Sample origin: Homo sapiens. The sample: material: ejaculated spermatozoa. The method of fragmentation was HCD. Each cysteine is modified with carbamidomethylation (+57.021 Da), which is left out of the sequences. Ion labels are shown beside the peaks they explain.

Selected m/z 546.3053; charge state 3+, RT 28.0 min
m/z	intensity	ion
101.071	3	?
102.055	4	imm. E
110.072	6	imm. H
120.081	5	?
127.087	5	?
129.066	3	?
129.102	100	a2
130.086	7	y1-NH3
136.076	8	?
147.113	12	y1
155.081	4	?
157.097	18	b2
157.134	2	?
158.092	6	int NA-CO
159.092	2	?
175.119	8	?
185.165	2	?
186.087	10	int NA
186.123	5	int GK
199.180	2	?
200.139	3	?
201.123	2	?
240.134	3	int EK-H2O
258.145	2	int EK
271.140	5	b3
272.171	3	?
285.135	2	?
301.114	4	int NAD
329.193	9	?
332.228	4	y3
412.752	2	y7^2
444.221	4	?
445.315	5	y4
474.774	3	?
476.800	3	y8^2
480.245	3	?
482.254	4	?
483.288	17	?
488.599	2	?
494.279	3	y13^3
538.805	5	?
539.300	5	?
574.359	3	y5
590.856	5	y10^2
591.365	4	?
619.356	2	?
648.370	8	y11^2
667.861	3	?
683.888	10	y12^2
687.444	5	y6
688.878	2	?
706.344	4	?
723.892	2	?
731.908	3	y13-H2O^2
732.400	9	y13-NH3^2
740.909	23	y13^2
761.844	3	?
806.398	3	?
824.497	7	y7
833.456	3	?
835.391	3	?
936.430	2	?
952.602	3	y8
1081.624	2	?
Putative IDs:
1. GVNADVEKHLELGKK - confident, 99%
Modified residues: none | Formula: C71H121N21O23 | Calculated monoisotopic mass: 1635.8944 Da | Explained intensity: 66% | Bond coverage: 11 of 14 | Organism: Homo sapiens | Observed mass: 1635.894 Da | Order not shown by the fragments: G1-V2, V6-E7, G13-K14